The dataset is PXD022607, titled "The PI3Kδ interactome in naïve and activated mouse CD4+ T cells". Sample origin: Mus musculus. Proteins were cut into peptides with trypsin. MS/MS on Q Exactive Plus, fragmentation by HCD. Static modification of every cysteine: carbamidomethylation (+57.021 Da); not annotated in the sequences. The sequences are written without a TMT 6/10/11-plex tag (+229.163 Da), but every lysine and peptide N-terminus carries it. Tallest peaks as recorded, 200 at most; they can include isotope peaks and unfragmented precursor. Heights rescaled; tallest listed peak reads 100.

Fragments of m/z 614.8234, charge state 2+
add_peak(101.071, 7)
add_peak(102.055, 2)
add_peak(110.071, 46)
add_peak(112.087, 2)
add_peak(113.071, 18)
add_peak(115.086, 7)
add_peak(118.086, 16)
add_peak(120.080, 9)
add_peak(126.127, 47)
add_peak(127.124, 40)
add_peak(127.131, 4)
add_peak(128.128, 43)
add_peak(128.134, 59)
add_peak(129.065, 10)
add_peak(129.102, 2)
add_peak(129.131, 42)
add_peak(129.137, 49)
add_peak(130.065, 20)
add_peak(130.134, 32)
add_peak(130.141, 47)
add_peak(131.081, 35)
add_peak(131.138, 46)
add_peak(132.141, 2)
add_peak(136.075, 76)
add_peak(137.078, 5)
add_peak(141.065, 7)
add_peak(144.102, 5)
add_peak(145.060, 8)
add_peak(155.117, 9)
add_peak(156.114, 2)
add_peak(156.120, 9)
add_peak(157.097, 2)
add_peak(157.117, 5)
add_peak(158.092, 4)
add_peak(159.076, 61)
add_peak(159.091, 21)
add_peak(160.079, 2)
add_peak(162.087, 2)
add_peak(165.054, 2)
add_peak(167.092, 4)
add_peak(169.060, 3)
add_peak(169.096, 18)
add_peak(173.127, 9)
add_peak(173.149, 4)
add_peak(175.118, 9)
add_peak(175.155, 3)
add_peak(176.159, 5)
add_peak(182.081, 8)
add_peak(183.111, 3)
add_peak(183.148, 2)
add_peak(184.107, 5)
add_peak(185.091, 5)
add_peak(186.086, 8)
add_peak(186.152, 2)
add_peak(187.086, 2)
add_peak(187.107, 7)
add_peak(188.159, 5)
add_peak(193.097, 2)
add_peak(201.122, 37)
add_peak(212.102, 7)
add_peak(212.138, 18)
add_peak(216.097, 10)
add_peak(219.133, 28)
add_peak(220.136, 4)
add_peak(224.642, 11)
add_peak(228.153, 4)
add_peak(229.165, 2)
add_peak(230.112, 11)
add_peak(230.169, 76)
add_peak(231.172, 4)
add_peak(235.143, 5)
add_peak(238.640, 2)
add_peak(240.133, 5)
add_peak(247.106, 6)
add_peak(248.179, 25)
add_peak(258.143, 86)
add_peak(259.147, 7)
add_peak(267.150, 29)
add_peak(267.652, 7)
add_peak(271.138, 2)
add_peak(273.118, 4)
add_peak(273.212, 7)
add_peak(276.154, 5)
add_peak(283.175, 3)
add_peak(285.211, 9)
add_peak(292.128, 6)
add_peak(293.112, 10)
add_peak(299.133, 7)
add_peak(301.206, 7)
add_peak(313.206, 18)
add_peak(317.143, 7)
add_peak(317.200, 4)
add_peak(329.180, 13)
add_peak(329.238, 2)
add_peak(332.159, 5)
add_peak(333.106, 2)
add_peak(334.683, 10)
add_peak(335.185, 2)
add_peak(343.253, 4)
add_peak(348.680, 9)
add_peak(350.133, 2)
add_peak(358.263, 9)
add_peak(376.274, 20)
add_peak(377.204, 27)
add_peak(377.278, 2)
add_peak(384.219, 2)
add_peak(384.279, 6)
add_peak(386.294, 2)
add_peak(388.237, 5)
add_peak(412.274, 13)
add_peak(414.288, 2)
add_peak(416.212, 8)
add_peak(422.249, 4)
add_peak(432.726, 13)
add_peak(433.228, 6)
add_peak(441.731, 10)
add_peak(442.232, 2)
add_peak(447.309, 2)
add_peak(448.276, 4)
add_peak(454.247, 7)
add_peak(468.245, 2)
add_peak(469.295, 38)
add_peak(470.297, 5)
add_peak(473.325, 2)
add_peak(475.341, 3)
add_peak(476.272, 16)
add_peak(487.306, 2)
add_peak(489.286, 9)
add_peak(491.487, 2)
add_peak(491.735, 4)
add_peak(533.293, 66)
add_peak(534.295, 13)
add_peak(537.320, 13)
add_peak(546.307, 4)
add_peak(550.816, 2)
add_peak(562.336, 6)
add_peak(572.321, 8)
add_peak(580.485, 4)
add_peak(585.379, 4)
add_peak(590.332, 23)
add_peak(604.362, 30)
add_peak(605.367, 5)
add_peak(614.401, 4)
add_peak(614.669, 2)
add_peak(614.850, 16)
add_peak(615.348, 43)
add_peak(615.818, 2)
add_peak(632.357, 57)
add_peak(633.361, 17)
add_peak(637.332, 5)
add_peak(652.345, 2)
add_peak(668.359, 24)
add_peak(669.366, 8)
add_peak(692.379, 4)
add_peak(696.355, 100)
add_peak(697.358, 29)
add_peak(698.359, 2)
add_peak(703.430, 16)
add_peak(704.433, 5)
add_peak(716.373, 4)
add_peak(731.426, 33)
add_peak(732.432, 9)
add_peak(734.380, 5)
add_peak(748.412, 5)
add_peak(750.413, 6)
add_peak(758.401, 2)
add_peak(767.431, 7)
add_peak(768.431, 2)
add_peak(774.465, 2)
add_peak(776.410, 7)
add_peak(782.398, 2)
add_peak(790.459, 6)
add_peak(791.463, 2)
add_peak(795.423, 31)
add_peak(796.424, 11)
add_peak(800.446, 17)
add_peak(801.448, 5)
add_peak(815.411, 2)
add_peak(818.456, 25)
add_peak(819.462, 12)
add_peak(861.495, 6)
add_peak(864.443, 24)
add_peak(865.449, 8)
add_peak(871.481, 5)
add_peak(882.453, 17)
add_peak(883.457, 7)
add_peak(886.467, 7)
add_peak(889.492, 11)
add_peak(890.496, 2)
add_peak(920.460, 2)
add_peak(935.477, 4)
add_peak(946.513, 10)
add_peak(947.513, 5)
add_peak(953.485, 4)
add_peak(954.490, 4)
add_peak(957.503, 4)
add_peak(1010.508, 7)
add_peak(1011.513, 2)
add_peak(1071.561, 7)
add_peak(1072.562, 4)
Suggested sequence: M(ox)VGYVSAGTV
Probability correct: 99%
Chemical formula: C51[13C]4H90N11[15N]O17S | Monoisotopic mass: 1227.6372 Da | Intensity explained: 58% | Bonds covered: 9 of 9 | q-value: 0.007 | Peptide ends: one end was not made by the enzyme
Peak annotations:
118.09 y1
219.13 y2
276.15 y3
377.20 b1
476.27 b2
533.29 b3
696.36 b4
795.42 b5
882.45 b6
953.49 b7
1010.51 b8
201.12 y2-H2O
258.14 y3-H2O
329.18 y4-H2O
416.21 y5-H2O
412.27 b2-CH4SO
469.30 b3-CH4SO
632.36 b4-CH4SO
731.43 b5-CH4SO
818.46 b6-CH4SO
864.44 b6-H2O
889.49 b7-CH4SO
935.48 b7-H2O
946.51 b8-CH4SO
448.28 a2
668.36 a4
767.43 a5
212.10 internal-AGT-H2O
216.10 internal-SAG
230.11 internal-AGT
317.14 internal-SAGT
136.08 immonium Y
230.17 whole tag
126.13 tag reporter
127.12 tag reporter
127.13 tag reporter
128.13 tag reporter
128.13 tag reporter
129.13 tag reporter
129.14 tag reporter
130.13 tag reporter
130.14 tag reporter
131.14 tag reporter
132.14 tag reporter iso1
137.08 immonium Y iso1
220.14 y2 iso1
231.17 whole tag iso1
259.15 y3-H2O iso1
470.30 b3-CH4SO iso1
534.30 b3 iso1
633.36 b4-CH4SO iso1
669.37 a4 iso1
697.36 b4 iso1
698.36 b4 iso2
732.43 b5-CH4SO iso1
768.43 a5 iso1
796.42 b5 iso1
819.46 b6-CH4SO iso1
865.45 b6-H2O iso1
883.46 b6 iso1
890.50 b7-CH4SO iso1
947.51 b8-CH4SO iso1
954.49 b7 iso1
1011.51 b8 iso1